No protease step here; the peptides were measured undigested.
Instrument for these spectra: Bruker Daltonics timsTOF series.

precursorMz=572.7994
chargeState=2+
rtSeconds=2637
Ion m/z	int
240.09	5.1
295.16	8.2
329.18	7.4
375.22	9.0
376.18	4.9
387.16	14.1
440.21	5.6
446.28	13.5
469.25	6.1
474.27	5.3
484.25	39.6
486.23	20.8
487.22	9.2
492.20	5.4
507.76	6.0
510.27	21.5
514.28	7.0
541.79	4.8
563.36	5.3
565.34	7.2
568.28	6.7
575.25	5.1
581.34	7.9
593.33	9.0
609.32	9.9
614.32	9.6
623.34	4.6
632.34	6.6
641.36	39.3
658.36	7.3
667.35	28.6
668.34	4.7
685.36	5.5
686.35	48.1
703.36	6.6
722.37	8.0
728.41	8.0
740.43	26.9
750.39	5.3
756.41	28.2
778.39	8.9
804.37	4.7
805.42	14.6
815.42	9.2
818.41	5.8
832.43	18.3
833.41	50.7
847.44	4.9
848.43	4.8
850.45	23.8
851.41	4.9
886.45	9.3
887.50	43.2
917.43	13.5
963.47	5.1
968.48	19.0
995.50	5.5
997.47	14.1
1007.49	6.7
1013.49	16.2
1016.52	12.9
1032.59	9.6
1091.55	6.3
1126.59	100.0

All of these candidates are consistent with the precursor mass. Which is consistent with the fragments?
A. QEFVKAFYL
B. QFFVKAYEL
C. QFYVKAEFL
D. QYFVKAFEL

A, i.e. QEFVKAFYL. Counting the matched b and y ions gives 9 for A, 3 for B, 2 for C and 2 for D.

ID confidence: almost certain
Labelled peaks: b7-NH3 = 833.41, b6-NH3 = 686.35, y7 = 887.50, y5 = 641.36, y6 = 740.43, b7 = 850.45, int. KAFY = 510.27, b4-H2O = 486.23, b7-H2O = 832.43, b8 = 1013.49, b3-H2O = 387.16, int. FVKA = 446.28, y8 = 1016.52, b5-H2O = 614.32, b4-NH3 = 487.22, y2 = 295.16, b6 = 703.36, b5 = 632.34, b8-H2O = 995.50, b6-H2O = 685.36, b2-H2O = 240.09, int. EFV = 376.18